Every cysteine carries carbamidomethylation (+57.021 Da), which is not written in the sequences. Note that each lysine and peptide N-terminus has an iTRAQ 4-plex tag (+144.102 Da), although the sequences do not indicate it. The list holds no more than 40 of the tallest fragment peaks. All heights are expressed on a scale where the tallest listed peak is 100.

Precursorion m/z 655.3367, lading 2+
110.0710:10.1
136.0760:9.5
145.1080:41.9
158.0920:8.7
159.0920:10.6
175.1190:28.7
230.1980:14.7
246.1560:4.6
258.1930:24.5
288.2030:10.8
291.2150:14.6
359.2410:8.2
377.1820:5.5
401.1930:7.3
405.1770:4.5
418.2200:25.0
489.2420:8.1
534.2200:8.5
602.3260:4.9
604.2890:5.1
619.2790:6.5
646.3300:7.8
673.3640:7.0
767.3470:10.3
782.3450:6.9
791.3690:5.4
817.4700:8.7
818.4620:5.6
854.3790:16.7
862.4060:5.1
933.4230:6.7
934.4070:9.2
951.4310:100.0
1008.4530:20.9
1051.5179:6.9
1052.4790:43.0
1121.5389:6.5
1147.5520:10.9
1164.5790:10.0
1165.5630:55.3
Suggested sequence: LTPSGYEWGR, 0.99
Modifications: only the fixed ones; Calculated mass: 1308.6584 Da; Backbone bonds with an ion: 6 of 9; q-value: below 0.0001; From protein: Pre-mRNA-processing-splicing factor 8 (Prpf8, Q99PV0); Residues: 2230-2239; Protein's organism: Mus musculus; Neutral mass: 1308.659 Da; Order taken from the database: G5-E7, W8-G9
Peak identities:
110.0710:10.1 "none"
136.0760:9.5 "immonium Y"
145.1080:41.9 "tag ion"
158.0920:8.7 "y1-NH3"
159.0920:10.6 "immonium W"
175.1190:28.7 "y1"
230.1980:14.7 "a1"
246.1560:4.6 "none"
258.1930:24.5 "b1"
288.2030:10.8 "none"
291.2150:14.6 "none"
359.2410:8.2 "b2"
377.1820:5.5 "none"
401.1930:7.3 "y3-NH3"
405.1770:4.5 "internal PSGY"
418.2200:25.0 "y3"
489.2420:8.1 "none"
534.2200:8.5 "internal PSGYE"
602.3260:4.9 "none"
604.2890:5.1 "none"
619.2790:6.5 "none"
646.3300:7.8 "prec-H2O 2+"
673.3640:7.0 "none"
767.3470:10.3 "y6"
782.3450:6.9 "none"
791.3690:5.4 "none"
817.4700:8.7 "none"
818.4620:5.6 "none"
854.3790:16.7 "y7"
862.4060:5.1 "none"
933.4230:6.7 "y8-H2O"
934.4070:9.2 "y8-NH3"
951.4310:100.0 "y8"
1008.4530:20.9 "none"
1051.5179:6.9 "none"
1052.4790:43.0 "y9"
1121.5389:6.5 "none"
1147.5520:10.9 "none"
1164.5790:10.0 "none"
1165.5630:55.3 "none"

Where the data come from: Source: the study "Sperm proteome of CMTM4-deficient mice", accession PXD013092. Species sampled: Mus musculus. Conditions of this sample: material: sperm; itraq mix: Cmtm4 knockout and wild type. The proteins were cleaved with trypsin. Source instrument: Q Exactive.